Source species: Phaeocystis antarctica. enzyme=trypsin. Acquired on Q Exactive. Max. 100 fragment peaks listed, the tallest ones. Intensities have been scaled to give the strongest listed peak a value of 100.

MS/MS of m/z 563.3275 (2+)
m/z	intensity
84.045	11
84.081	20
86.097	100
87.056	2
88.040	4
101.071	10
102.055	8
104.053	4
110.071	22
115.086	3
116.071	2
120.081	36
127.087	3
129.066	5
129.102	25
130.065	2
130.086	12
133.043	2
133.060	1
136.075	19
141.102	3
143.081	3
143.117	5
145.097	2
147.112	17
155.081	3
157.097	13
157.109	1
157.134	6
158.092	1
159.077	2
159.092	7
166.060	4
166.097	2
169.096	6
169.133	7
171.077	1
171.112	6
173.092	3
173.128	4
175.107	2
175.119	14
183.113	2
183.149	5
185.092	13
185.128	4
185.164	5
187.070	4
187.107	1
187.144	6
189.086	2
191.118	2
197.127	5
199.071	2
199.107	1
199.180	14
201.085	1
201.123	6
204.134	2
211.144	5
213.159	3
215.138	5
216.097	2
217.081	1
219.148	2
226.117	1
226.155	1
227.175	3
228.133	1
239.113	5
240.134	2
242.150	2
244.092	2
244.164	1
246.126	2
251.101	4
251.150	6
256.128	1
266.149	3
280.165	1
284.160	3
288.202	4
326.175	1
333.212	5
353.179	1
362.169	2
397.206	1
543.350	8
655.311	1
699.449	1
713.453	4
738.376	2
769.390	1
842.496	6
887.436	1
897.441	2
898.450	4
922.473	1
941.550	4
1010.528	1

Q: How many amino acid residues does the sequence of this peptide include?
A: Residues: 11.

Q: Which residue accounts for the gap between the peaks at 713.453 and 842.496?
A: Delta = 129.043; match: glutamate (E) (residue mass 129.043).

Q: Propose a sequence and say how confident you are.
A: SPVEGIPISVK
Match confidence: almost certain

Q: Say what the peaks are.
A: {"y1": 147.112, "y3": 333.212, "y5": 543.350, "y7": 713.453, "y8": 842.496, "b2": 185.092, "b3": 284.160, "y1-H2O": 129.102, "y1-NH3": 130.086, "b3-H2O": 266.149, "a2": 157.097, "int EGIP": 397.206, "E-H2O immonium": 84.045, "K-NH3 immonium": 84.081, "L/I immonium": 86.097, "E immonium": 102.055}

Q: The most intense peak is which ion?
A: Identity of m/z 86.097: L/I immonium - the immonium ion of leucine or isoleucine.

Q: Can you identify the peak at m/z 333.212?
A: The ion at m/z 333.212 is y3, corresponding to the last 3 residues (SVK), charge 1+.

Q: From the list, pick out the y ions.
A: y1, y3, y5, y7 and y8.